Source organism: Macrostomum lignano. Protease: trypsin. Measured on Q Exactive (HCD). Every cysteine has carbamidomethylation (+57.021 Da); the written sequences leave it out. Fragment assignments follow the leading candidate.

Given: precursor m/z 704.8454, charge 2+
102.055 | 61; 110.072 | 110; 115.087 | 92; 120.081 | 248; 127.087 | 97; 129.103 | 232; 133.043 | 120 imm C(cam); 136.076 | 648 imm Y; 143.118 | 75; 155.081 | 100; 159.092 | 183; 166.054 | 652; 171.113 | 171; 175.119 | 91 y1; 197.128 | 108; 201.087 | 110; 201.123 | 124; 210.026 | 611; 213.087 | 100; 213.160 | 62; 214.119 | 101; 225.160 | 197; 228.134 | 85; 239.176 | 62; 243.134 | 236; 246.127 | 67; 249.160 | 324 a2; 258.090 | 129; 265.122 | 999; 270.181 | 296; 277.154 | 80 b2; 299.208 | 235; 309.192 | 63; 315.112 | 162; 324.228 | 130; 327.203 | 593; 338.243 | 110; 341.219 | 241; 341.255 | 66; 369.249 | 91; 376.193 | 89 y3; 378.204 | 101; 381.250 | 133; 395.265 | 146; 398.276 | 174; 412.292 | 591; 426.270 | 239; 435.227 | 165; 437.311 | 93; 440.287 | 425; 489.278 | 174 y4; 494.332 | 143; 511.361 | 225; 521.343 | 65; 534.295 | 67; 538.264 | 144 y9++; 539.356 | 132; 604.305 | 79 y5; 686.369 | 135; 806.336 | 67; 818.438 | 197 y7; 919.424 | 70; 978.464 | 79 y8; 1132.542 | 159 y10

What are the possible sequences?
LYGPCITDLSNR
Match confidence: 99%

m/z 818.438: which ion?
Ion: y7. m/z: 818.438. Corresponds to the last 7 residues (ITDLSNR), charge 1+.

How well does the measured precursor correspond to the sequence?
Taking 704.8481 as the calculated m/z, the error equals -3.8 ppm.

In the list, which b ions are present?
b2.